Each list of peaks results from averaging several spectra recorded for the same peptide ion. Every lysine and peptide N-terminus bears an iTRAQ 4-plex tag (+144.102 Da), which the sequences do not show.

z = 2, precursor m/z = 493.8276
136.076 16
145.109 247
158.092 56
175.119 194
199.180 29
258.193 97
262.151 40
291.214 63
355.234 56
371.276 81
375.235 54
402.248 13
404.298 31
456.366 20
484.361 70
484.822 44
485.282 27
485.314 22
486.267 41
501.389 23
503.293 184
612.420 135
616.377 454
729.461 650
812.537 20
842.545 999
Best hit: LILQLSR
Certainty: 99%
PTMs: only the fixed ones
Formula: C42[13C]3H83N12[15N]O11
Explained intensity: 68%
Bonds covered: 6 of 6
Peak identities: 145.109 cleaved tag | 158.092 y(1)-NH3 | 175.119 y(1) | 258.193 b(1) | 262.151 y(2) | 355.234 internal ILQ | 371.276 b(2) | 375.235 y(3) | 456.366 a(3) | 484.361 b(3) | 484.822 parent-H2O^2+ | 485.282 y(4)-H2O | 485.314 parent-NH3^2+ | 486.267 y(4)-NH3 | 503.293 y(4) | 612.420 b(4) | 616.377 y(5) | 729.461 y(6) | 812.537 b(6)

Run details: Source species: Plasmodium falciparum. Tandem mass spectra were obtained by HCD.